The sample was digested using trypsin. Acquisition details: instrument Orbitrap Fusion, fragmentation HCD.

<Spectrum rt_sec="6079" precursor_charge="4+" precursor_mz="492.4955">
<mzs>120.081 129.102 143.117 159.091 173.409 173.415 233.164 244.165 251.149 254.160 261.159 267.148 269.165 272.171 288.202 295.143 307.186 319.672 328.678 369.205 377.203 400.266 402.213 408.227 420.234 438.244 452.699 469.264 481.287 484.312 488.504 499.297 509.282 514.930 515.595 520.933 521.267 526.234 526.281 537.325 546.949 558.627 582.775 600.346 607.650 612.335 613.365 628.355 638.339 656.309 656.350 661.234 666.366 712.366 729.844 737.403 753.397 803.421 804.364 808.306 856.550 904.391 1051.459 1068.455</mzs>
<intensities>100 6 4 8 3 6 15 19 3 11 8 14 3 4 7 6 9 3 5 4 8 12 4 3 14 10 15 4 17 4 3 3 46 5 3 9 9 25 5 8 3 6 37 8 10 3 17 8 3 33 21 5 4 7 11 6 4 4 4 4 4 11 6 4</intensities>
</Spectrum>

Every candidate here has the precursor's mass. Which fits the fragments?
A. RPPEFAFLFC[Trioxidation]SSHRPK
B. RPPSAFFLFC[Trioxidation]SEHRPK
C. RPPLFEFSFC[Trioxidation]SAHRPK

Answer: B, RPPSAFFLFC[Trioxidation]SEHRPK.

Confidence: 0.90
Fragment annotation: 120.08 (Imm-F); 509.28 (b5); 582.78 (y9²⁺); 656.31 (y10²⁺); 526.23 (y8²⁺); 656.35 (b6); 244.17 (y2); 481.29 (a5); 452.70 (y7²⁺); 233.16 (FL-CO internal); 267.15 (FF-CO internal); 420.23 (b4-H2O); 400.27 (y3); 254.16 (b2); 904.39 (y7); 729.84 (y11²⁺); 438.24 (b4); 537.33 (y4); 628.36 (a6); 377.20 (y6²⁺); 261.16 (FL internal); 295.14 (FF internal); 129.10 (y1-H2O); 1051.46 (y8); 328.68 (b6²⁺); 402.21 (b7²⁺); 803.42 (b7); 753.40 (y6); 666.37 (y5); 638.34 (b6-H2O); 319.67 (b6-H2O²⁺); 269.17 (y4²⁺); 408.23 (FFL internal)